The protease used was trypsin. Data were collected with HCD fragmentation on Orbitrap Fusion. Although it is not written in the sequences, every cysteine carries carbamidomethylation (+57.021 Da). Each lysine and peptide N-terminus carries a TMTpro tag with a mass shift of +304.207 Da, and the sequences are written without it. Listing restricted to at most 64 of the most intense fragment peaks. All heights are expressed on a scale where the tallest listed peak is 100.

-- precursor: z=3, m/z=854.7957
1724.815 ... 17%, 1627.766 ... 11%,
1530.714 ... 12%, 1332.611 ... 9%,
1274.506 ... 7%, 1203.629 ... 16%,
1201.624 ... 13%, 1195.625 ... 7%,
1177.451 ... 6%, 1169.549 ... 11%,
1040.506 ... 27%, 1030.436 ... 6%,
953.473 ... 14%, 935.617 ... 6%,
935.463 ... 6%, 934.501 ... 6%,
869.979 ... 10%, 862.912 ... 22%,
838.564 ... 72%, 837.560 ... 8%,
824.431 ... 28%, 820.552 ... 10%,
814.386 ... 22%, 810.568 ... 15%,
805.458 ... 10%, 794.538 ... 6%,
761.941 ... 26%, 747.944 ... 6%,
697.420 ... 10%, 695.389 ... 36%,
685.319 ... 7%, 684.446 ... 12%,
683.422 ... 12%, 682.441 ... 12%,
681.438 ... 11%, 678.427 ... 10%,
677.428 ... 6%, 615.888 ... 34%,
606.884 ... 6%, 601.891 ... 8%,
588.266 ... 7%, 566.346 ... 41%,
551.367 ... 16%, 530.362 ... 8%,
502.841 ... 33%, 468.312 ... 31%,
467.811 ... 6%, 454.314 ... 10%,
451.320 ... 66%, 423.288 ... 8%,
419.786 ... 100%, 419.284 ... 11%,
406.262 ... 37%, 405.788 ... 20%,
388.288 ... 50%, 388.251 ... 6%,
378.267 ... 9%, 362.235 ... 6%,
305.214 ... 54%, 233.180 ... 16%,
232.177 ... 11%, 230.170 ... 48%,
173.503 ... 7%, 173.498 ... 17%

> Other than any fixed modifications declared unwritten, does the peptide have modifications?
Nope.

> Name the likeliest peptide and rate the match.
1. TKPPPTYESEEEDK [99%]

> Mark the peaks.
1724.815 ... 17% y12, 1627.766 ... 11% y11,
1530.714 ... 12% y10, 1332.611 ... 9% y8,
1274.506 ... 7% none, 1203.629 ... 16% none,
1201.624 ... 13% none, 1195.625 ... 7% none,
1177.451 ... 6% none, 1169.549 ... 11% y7,
1040.506 ... 27% y6, 1030.436 ... 6% none,
953.473 ... 14% y5, 935.617 ... 6% b3,
935.463 ... 6% y5-H2O, 934.501 ... 6% b11++,
869.979 ... 10% b10++, 862.912 ... 22% y12++,
838.564 ... 72% b2, 837.560 ... 8% none,
824.431 ... 28% y4, 820.552 ... 10% b2-H2O,
814.386 ... 22% y11++, 810.568 ... 15% a2,
805.458 ... 10% b9++, 794.538 ... 6% none,
761.941 ... 26% b8++, 747.944 ... 6% none,
697.420 ... 10% b7++, 695.389 ... 36% y3,
685.319 ... 7% PPPTYE internal, 684.446 ... 12% none,
683.422 ... 12% none, 682.441 ... 12% none,
681.438 ... 11% none, 678.427 ... 10% none,
677.428 ... 6% none, 615.888 ... 34% b6++,
606.884 ... 6% b6-H2O++, 601.891 ... 8% none,
588.266 ... 7% PPTYE internal, 566.346 ... 41% y2,
551.367 ... 16% none, 530.362 ... 8% KP internal,
502.841 ... 33% none, 468.312 ... 31% b3++,
467.811 ... 6% none, 454.314 ... 10% none,
451.320 ... 66% y1, 423.288 ... 8% none,
419.786 ... 100% b2++, 419.284 ... 11% none,
406.262 ... 37% b1, 405.788 ... 20% none,
388.288 ... 50% none, 388.251 ... 6% none,
378.267 ... 9% a1, 362.235 ... 6% none,
305.214 ... 54% tag ion, 233.180 ... 16% none,
232.177 ... 11% none, 230.170 ... 48% none,
173.503 ... 7% none, 173.498 ... 17% none

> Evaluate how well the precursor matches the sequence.
The m/z calculates to 854.7967, so the error is -1.2 ppm.

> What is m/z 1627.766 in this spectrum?
Ion: y11. m/z: 1627.766. Corresponds to the last 11 residues (PPTYESEEEDK), charge 1+.

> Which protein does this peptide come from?
Bromodomain containing 4 (Brd4, D3ZGX8), residues 843 to 856.

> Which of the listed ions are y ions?
y1, y2, y3, y4, y5, y6, y7, y8, y10, y11 and y12.